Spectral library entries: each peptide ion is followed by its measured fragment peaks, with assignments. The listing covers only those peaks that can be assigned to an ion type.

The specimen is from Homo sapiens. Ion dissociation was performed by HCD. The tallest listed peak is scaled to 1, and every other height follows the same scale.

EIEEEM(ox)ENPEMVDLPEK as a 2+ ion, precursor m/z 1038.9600
{129.10, 0.031} (y1-H2O)
{130.09, 0.025} (y1-NH3)
{147.12, 0.049} (y1)
{199.11, 0.037} (internal PE-CO)
{215.14, 0.231} (a2)
{225.13, 0.043} (b2-H2O)
{227.11, 0.180} (internal PE)
{241.09, 0.084} (internal EE-H2O)
{243.14, 0.143} (b2)
{259.10, 0.182} (internal EE)
{276.16, 0.039} (y2)
{277.09, 0.147} (internal EM(ox))
{354.17, 0.059} (b3-H2O)
{355.20, 0.053} (y3-H2O)
{372.18, 0.077} (b3)
{373.21, 1.000} (y3)
{388.12, 0.156} (internal EEM(ox)-H2O)
{391.13, 0.072} (internal M(ox)EN)
{406.14, 0.166} (internal EEM(ox))
{483.22, 0.072} (b4-H2O)
{486.30, 0.294} (y4)
{572.25, 0.066} (internal PEMVD)
{601.33, 0.393} (y5)
{630.27, 0.065} (b5)
{700.40, 0.262} (y6)
{759.30, 0.062} (b6-H2O)
{831.45, 0.157} (y7)
{960.49, 0.056} (y8)
{1057.54, 0.795} (y9)
{1171.57, 0.261} (y10)
{1300.63, 0.152} (y11)
{1447.67, 0.204} (y12)
P(correct): 99%

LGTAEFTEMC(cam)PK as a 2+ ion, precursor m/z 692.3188
{102.06, 0.083} (imm E)
{104.05, 0.044} (imm M)
{120.08, 0.240} (imm F)
{129.10, 0.206} (y1-H2O)
{130.09, 0.064} (y1-NH3)
{141.07, 0.056} (internal GT-H2O)
{143.12, 0.044} (a2)
{145.10, 0.231} (internal TA-CO)
{147.11, 0.162} (y1)
{155.08, 0.170} (internal TA-H2O)
{159.08, 0.067} (internal GT)
{171.11, 0.358} (b2)
{173.09, 0.348} (internal TA)
{201.09, 0.194} (internal AE)
{212.10, 0.209} (internal GTA-H2O)
{226.15, 0.239} (y2-H2O)
{227.14, 0.138} (y2-NH3)
{230.11, 0.056} (internal GTA)
{244.17, 0.784} (y2)
{249.12, 0.036} (internal FT)
{254.15, 0.353} (b3-H2O)
{272.16, 0.411} (b3)
{284.12, 0.150} (internal TAE-H2O)
{302.14, 0.077} (internal TAE)
{325.19, 0.310} (b4-H2O)
{359.15, 0.135} (internal GTAE)
{404.20, 0.555} (y3)
{444.25, 0.071} (a5)
{449.20, 0.044} (internal TAEF)
{454.23, 0.236} (b5-H2O)
{472.24, 0.047} (b5)
{535.24, 0.372} (y4)
{598.26, 0.223} (y10-H2O 2+)
{627.27, 0.051} (y11-NH3 2+)
{664.28, 0.328} (y5)
{683.31, 0.076} (p-H2O 2+)
{765.33, 0.737} (y6)
{912.40, 1.000} (y7)
{1023.42, 0.057} (y8-H2O)
{1024.43, 0.068} (y8-H2O isotope)
{1041.44, 0.620} (y8)
{1112.48, 0.373} (y9)
{1213.52, 0.052} (y10)
P(correct): 99%

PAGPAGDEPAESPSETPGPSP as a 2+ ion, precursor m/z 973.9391
{127.09, 0.033} (internal GP-CO)
{141.10, 0.061} (a2)
{155.08, 0.048} (internal GP)
{169.10, 0.106} (b2)
{226.12, 0.232} (b3)
{252.13, 0.026} (internal PGP)
{283.14, 0.036} (internal GPAG)
{297.16, 0.033} (internal AGPA)
{323.17, 0.036} (b4)
{341.14, 0.117} (internal PAGD)
{366.21, 0.077} (a5)
{394.21, 0.102} (b5)
{423.23, 0.025} (a6)
{451.23, 0.092} (b6)
{470.19, 0.081} (internal PAGDE)
{548.24, 0.030} (b7-H2O)
{566.26, 0.168} (b7)
{667.30, 0.047} (a8)
{677.29, 0.038} (b8-H2O)
{695.30, 0.112} (b8)
{868.42, 0.075} (y9)
{955.45, 0.212} (y10)
{1084.49, 0.109} (y11)
{1155.53, 0.104} (y12)
{1234.55, 0.025} (y13-H2O)
{1252.58, 1.000} (y13)
{1363.58, 0.071} (y14-H2O)
{1381.62, 0.241} (y14)
{1496.65, 0.096} (y15)
{1553.67, 0.199} (y16)
{1624.70, 0.073} (y17)
{1721.72, 0.038} (y18)
P(correct): 99%

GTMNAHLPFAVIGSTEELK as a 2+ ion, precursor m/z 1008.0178
{147.11, 0.051} (y1)
{183.15, 0.050} (internal LP-CO)
{185.16, 0.031} (internal VI-CO)
{211.14, 0.033} (internal LP)
{213.16, 0.043} (internal VI)
{223.16, 0.029} (internal HL-CO)
{251.15, 0.085} (internal HL)
{260.20, 0.086} (y2)
{316.16, 0.029} (internal PFA)
{322.19, 0.029} (internal AHL)
{371.23, 0.045} (y3-H2O)
{389.24, 0.036} (y3)
{415.23, 0.062} (internal PFAV)
{475.19, 0.045} (b5)
{584.26, 0.169} (a6)
{594.24, 0.050} (b6-H2O)
{595.23, 0.049} (b6-NH3)
{612.25, 0.328} (b6)
{619.33, 0.040} (y5)
{697.34, 0.239} (a7)
{707.33, 0.109} (b7-H2O)
{708.32, 0.109} (b7-NH3)
{725.34, 0.687} (b7)
{763.38, 0.177} (y7)
{770.92, 0.036} (y14 2+)
{876.47, 0.135} (y8)
{969.46, 0.028} (b9)
{975.54, 0.060} (y9)
{999.01, 0.054} (p-H2O 2+)
{999.51, 0.087} (p-NH3 2+)
{1040.49, 0.051} (b10)
{1046.58, 0.052} (y10)
{1139.56, 0.073} (b11)
{1193.64, 0.029} (y11)
{1252.65, 0.067} (b12)
{1290.69, 1.000} (y12)
{1403.78, 0.198} (y13)
{1540.84, 0.080} (y14)
{1755.83, 0.033} (b17)
P(correct): 99%

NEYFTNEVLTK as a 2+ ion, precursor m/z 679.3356
{120.08, 0.313} (imm F)
{129.10, 0.449} (y1-H2O)
{130.09, 0.083} (y1-NH3)
{136.08, 0.644} (imm Y)
{147.11, 0.327} (y1)
{216.10, 0.708} (a2)
{226.08, 0.310} (b2-H2O)
{227.07, 0.064} (b2-NH3)
{244.09, 1.000} (b2)
{248.16, 0.204} (y2)
{345.14, 0.049} (internal TNE)
{361.24, 0.230} (y3)
{402.72, 0.205} (y7 2+)
{407.16, 0.524} (b3)
{460.31, 0.186} (y4)
{492.21, 0.055} (internal FTNE)
{589.36, 0.124} (y5)
{703.40, 0.244} (y6)
{804.45, 0.802} (y7)
{933.51, 0.060} (y8-H2O)
{951.52, 0.886} (y8)
{1114.58, 0.715} (y9)
P(correct): 99%